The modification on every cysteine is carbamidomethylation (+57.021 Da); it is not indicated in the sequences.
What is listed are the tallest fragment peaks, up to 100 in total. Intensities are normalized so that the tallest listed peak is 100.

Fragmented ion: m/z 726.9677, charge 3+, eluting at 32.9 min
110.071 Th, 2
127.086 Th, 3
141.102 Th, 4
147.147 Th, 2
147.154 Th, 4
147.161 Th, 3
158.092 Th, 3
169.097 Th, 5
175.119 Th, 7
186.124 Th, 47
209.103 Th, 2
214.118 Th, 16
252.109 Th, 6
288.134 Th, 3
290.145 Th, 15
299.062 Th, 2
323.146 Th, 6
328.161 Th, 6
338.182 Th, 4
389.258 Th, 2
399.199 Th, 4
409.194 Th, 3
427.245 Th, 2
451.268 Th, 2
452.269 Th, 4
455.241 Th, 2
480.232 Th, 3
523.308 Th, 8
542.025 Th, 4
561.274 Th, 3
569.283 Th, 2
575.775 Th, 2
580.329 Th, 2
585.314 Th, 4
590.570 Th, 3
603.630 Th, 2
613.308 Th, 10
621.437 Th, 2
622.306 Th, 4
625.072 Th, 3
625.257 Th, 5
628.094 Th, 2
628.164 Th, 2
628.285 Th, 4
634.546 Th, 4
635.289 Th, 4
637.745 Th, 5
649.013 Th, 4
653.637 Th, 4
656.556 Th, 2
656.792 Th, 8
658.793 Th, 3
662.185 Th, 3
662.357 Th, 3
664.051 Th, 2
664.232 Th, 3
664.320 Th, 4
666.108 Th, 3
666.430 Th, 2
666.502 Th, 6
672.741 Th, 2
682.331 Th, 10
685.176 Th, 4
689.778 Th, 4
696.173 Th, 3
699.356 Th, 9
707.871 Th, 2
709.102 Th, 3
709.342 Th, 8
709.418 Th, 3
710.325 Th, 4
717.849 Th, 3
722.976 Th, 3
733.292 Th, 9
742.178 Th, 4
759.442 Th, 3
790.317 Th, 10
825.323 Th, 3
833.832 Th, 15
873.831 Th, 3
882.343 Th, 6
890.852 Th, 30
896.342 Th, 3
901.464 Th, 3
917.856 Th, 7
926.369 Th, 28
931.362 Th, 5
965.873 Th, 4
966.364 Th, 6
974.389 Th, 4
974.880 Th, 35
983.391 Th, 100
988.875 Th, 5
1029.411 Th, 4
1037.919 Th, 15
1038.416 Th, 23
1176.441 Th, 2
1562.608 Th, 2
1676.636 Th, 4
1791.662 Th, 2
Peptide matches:
#1 NVNANSNSETENDNDRDDR [99%]
Elemental formula: C80H127N31O41 | Calculated monoisotopic mass: 2177.8806 Da | Precursor error: +0.3 ppm | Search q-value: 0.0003 | Order taken from the database: N1-V2, T10-D15, R16-D17
Annotation: y1 +R (175.12); y2 +D (290.15); y4 +RD (561.27); y10++ (625.26); y11++ +E (689.78); y12++ +S (733.29); y13++ +N (790.32); y14++ +S (833.83); y15++ +N (890.85); y16++ +A (926.37); y17++ +N (983.39); b2 +NV (214.12); b3 +N (328.16); b4 +A (399.20); y1-NH3 (158.09); y13-NH3 (1562.61); y14-NH3++ (825.32); y15-NH3++ (882.34); y16-NH3++ (917.86); y17-H2O++ (974.39); y17-NH3++ (974.88); a2 (186.12)

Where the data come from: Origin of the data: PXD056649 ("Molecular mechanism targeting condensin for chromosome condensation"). Source organism: Saccharomyces cerevisiae. Crosslinking mass spectrometry of recombinant budding yeast proteins to map how the shugoshin Sgo1 binds the condensin subunit Ycg1. Full-length Sgo1 with the condensin holo-complex, and an Sgo1 fragment (350-590) with a Ycg1-Brn1 subcomplex, were crosslinked with BS3 or EDC and the crosslinked bands were digested and analysed. Sample conditions: material: recombinant full-length Sgo1 with condensin holo-complex; treatment: BS3 crosslinking; extract: gel band, GluC then trypsin digest. Proteins were cut into peptides with trypsin. Tandem mass spectra were obtained on Orbitrap Fusion Lumos.